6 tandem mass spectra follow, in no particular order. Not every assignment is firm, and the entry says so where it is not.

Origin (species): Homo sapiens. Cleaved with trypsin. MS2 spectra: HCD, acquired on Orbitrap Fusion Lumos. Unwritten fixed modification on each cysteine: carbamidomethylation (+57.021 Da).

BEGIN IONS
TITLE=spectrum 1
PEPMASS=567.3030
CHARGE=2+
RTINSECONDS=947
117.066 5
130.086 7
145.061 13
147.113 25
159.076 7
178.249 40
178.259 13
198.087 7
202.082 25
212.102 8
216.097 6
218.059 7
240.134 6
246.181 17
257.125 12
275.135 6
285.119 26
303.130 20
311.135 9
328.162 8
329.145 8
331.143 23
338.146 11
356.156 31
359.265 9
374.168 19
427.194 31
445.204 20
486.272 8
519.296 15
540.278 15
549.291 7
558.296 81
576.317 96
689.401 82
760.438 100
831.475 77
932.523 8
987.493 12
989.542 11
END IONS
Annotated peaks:
147.113,y1
246.181,y2
359.265,y3
519.296,y4
576.317,y5
689.401,y6
760.438,y7
831.475,y8
932.523,y9
989.542,y10
145.061,b2
202.082,b3
303.130,b4
374.168,b5
445.204,b6
987.493,b11
130.086,y1-NH3
486.272,y10-H2O++
285.119,b4-H2O
356.156,b5-H2O
427.194,b6-H2O
540.278,b7-H2O
117.066,a2
275.135,a4
159.076,int GT
198.087,int GGT-H2O
216.097,int GGT
218.059,int GC
331.143,int LGC
Peptide: SGGTAALGCLVK
How sure: very strong
Elemental formula: C47H84N14O16S
Calculated monoisotopic mass: 1132.5910 Da
Bond coverage: 10 of 11
Order taken from the database: S1-G2

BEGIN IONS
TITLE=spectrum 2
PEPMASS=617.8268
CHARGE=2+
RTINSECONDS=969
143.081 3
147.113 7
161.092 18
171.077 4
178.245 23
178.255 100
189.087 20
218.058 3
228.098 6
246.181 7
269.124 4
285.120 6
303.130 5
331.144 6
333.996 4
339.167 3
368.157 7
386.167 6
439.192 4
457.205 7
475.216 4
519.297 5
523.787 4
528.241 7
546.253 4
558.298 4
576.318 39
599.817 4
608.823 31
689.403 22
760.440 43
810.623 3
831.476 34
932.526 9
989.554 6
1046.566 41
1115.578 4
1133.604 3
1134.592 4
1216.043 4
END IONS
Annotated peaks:
147.113,y1
246.181,y2
519.297,y4
576.318,y5
689.403,y6
760.440,y7
831.476,y8
932.526,y9
989.554,y10
1046.566,y11
523.787,y11++
1133.604,y12
189.087,b2
303.130,b4
475.216,b6
546.253,b7
558.298,y12-H2O++
171.077,b2-H2O
228.098,b3-H2O
285.120,b4-H2O
386.167,b5-H2O
457.205,b6-H2O
528.241,b7-H2O
161.092,a2
608.823,precursor-H2O++
143.081,int AA
218.058,int GC
331.144,int LGC
Peptide: TSGGTAALGCLVK
How sure: very strong
Elemental formula: C51H91N15O18S
Calculated monoisotopic mass: 1233.6387 Da
Bond coverage: 11 of 12
Order taken from the database: C10-L11

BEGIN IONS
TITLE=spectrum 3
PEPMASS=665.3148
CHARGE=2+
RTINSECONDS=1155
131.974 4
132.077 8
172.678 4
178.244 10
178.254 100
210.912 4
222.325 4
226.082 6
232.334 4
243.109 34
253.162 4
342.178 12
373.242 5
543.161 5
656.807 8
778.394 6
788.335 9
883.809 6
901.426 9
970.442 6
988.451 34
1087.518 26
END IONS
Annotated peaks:
788.335,y7
988.451,y9
342.178,b4
970.442,y9-H2O
656.807,precursor-NH3++
Peptide: GNVAVTVSGHTCQ
How sure: very weak
Alternatives: GNAVVTVSGHTCQ [very weak]
These differ by one swap of neighbours.

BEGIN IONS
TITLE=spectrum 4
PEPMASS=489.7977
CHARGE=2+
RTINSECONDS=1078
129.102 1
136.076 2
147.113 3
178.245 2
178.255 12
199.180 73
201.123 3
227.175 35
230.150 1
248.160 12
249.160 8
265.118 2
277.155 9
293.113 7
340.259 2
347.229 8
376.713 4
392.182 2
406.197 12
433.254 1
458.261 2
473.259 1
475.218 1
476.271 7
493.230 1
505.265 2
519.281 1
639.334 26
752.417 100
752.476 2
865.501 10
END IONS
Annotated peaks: none
Peptide: no reliable match

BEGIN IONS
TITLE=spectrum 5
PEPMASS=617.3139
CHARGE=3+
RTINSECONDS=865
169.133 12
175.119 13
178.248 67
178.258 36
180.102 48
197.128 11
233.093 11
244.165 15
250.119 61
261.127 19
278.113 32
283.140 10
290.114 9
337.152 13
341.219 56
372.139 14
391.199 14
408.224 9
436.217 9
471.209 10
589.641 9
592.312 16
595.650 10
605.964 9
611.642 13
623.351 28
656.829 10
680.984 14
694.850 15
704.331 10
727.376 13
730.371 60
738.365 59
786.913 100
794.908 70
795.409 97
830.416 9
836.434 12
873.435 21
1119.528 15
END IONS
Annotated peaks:
244.165,y2
341.219,y3
623.351,y6
694.850,y11++
730.371,y12++
786.913,y13++
278.113,b2
391.199,b3
250.119,a2
611.642,precursor-NH3+++
283.140,int PGQ
Peptide: NYLAW[+31.9898]YQQKPGQPPK
How sure: very weak

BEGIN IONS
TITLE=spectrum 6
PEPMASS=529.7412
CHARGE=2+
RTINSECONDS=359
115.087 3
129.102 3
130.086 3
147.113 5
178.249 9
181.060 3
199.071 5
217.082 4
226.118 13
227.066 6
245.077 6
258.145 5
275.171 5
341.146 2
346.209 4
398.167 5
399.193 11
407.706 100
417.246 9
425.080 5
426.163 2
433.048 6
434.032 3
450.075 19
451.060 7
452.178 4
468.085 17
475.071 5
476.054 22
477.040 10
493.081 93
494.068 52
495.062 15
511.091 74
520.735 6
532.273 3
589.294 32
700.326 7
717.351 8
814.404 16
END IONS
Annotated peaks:
147.113,y1
275.171,y2
346.209,y3
417.246,y4
532.273,y5
589.294,y6
717.351,y7
814.404,y8
407.706,y8++
245.077,b2
129.102,y1-H2O
130.086,y1-NH3
258.145,y2-NH3
700.326,y7-NH3
399.193,y8-NH3++
227.066,b2-H2O
452.178,b4-H2O
217.082,a2
520.735,precursor-H2O++
341.146,int DPQ
398.167,int DPQG
Peptide: EDPQGDAAQK
How sure: very strong
Elemental formula: C42H67N13O19
Calculated monoisotopic mass: 1057.4676 Da
Bond coverage: 8 of 9
Species: Homo sapiens
Order taken from the database: E1-D2